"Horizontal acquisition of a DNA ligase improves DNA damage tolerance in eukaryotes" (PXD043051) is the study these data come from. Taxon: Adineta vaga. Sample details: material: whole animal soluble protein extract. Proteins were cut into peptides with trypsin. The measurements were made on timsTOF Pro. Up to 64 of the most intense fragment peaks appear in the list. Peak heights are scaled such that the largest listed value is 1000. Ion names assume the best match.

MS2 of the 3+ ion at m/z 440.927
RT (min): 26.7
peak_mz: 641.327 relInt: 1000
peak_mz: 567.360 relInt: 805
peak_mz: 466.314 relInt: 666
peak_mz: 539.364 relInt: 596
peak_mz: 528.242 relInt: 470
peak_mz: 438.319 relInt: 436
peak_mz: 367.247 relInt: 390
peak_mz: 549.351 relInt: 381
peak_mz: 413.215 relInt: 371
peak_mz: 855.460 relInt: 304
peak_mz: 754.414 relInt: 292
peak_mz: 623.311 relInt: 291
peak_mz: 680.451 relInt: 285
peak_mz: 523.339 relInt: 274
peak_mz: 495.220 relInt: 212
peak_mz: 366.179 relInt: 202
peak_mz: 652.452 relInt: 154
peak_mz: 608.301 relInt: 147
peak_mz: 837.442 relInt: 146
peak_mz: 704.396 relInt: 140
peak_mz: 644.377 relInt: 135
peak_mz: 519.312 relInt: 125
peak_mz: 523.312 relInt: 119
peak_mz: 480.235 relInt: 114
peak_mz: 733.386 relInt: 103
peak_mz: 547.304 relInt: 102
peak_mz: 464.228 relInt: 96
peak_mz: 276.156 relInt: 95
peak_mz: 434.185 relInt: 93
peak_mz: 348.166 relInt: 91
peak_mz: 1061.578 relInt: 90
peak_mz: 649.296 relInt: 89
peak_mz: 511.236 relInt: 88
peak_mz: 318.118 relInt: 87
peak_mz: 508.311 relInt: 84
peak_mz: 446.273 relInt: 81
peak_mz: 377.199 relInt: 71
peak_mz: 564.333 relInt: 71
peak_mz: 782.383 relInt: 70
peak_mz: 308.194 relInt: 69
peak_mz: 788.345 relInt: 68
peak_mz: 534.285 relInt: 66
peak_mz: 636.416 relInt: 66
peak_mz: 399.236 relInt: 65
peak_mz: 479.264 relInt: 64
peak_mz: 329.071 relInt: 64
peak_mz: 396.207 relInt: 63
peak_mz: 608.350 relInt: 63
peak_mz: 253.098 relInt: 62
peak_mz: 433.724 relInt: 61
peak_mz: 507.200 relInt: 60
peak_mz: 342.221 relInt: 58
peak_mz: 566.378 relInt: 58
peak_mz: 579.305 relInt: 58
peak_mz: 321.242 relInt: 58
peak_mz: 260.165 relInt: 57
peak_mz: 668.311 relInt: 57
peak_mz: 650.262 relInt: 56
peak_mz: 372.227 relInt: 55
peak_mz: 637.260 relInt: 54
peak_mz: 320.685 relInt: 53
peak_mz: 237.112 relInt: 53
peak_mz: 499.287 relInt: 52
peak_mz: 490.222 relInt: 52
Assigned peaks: y2+ = 276.156 | y3+ = 413.215 | y4+ = 528.242 | y5+ = 641.327 | y6+ = 754.414 | y7+ = 855.460 | b3+ = 367.247 | b4+ = 466.314 | b5+ = 567.360 | b6+ = 680.451 | b9++ = 523.312 | y5-H2O+ = 623.311 | y7-H2O+ = 837.442 | b5-H2O+ = 549.351 | b8-NH3++ = 446.273 | a4+ = 438.319 | a5+ = 539.364 | a6+ = 652.452 | internal IDH = 366.179 | internal IIDH = 479.264 | internal IDHE = 495.220
Potential peptides:
1. RPIVTIIDHEK - almost certain
Modifications: none
Molecular formula: C59H101N17O17
Matched intensity: 68%
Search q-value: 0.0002
Observed mass: 1319.759 Da